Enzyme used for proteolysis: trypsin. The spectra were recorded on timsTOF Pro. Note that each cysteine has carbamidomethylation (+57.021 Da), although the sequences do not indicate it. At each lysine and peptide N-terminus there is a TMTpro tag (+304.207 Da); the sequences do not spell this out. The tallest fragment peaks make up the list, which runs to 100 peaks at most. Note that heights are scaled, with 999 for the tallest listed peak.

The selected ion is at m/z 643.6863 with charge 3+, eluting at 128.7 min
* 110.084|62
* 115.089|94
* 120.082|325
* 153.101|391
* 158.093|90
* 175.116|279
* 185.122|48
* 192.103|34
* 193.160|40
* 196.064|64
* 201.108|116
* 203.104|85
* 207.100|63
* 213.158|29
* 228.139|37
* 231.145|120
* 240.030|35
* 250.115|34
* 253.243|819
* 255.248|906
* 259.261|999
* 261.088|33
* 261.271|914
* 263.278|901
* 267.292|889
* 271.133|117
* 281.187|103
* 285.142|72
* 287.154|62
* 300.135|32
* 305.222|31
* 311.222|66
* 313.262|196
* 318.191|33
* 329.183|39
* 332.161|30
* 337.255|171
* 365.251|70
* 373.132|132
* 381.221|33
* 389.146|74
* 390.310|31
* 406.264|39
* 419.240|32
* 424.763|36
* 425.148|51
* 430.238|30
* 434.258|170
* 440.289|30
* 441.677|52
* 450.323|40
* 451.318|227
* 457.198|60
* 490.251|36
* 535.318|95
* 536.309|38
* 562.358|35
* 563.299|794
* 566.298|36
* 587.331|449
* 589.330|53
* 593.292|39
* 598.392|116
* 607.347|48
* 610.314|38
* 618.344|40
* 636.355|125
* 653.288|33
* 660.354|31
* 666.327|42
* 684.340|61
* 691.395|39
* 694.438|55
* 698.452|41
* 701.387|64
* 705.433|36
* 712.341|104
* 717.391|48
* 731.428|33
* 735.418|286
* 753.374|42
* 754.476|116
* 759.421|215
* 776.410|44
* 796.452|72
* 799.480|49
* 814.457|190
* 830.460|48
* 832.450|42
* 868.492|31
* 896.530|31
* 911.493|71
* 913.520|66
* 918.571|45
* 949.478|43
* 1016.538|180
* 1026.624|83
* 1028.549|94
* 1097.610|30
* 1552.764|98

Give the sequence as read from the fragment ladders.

The 3+ precursor at m/z 643.6863 corresponds to a neutral mass of 1928.037 Da.

The y-ion series, read from the C-terminus, with a start of 19.018 (water plus a proton):
y1 175.116: +156.098 = R
y? 587.331: +412.215 = a gap, left open
y? 701.387: +114.056 = N
y? 814.457: +113.070 = L/I
y? 913.520: +99.063 = V
y? 1028.549: +115.029 = D
The whole peptide (MH+) lies 900.50 above the last y ion, matching a gap, left open

b series, reading in from the N-terminus, initial value a proton (1.007):
b1 434.258: +433.251 = E with the terminal +304.21
b2 563.299: +129.041 = E
b3 660.354: +97.055 = P
b4 759.421: +99.067 = V
b5 830.460: +71.039 = A
b? 1016.538: +186.078 = a gap, perhaps W, or A + D, or E + G

From b 830.460, y 1028.549 and the neutral mass: 71.04 = A

Sequence with mass gaps: EEPVAADVLN[412.215]R. Leu and Ile weigh the same, so both are written L.

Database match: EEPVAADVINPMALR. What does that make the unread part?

412.215 Da is PMAL, whose residues add up to 412.214.
Whole peptide: calculated 1928.036 Da, measured 1928.037.

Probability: 99%
Ion assignments: 563.299: b2, 587.331: y5, 175.116: y1, 759.421: b4, 814.457: y7, 1016.538: b7, 434.258: b1, 1028.549: y9, 158.093: y1-NH3, 913.520: y8, 701.387: y6, 684.340: y6-NH3, 830.460: b5, 406.264: a1, 731.428: a4, 660.354: b3